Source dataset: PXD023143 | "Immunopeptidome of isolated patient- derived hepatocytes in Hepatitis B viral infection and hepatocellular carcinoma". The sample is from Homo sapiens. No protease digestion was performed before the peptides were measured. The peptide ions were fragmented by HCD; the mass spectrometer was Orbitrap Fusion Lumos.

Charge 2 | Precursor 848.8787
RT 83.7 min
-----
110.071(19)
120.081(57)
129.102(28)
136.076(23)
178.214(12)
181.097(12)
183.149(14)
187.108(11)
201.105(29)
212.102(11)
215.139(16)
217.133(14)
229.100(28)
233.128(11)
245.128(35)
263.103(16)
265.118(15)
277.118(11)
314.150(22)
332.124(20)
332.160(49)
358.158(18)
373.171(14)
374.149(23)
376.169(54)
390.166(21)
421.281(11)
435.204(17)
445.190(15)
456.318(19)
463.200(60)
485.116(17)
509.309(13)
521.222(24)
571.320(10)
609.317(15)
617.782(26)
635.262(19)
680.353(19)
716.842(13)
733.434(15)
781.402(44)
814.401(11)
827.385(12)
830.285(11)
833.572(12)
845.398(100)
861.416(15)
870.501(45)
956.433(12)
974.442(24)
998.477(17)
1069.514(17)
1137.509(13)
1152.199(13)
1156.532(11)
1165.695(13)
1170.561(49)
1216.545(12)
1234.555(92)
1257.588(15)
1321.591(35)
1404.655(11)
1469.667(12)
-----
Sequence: MPFSPYEPLNFHAM[+15.9949] (confident, 99%)
Modified residues: oxidation on M14
Elemental formula: C79H109N17O21S2
Monoisotopic mass: 1695.7425 Da
Error: +0.2 ppm
Intensity explained: 67%
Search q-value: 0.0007
Organism: Homo sapiens
Order not shown by the fragments: M1-P2, P8-L9, H12-M14
Assignments:
m/z 845.398: y7
m/z 1234.555: y10
m/z 463.200: b4
m/z 120.081: F immonium
m/z 376.169: b3
m/z 1170.561: y10-CH4SO
m/z 332.160: int PFS
m/z 781.402: y7-CH4SO
m/z 245.128: int PF
m/z 1321.591: y11
m/z 201.105: a2
m/z 229.100: b2
m/z 617.782: y10²⁺
m/z 974.442: y8
m/z 521.222: y4
m/z 374.149: y3
m/z 136.076: Y immonium
m/z 314.150: int PFS-H2O
m/z 390.166: int PYE
m/z 635.262: y5
m/z 110.071: H immonium
m/z 680.353: int PLNFHA
m/z 358.158: b3-H2O
m/z 435.204: a4
m/z 1257.588: y11-CH4SO
m/z 445.190: b4-H2O
m/z 609.317: int PLNFH
m/z 217.133: int PF-CO
m/z 1137.509: y9
m/z 1216.545: y10-H2O
m/z 956.433: y8-H2O
m/z 1404.655: y12-CH4SO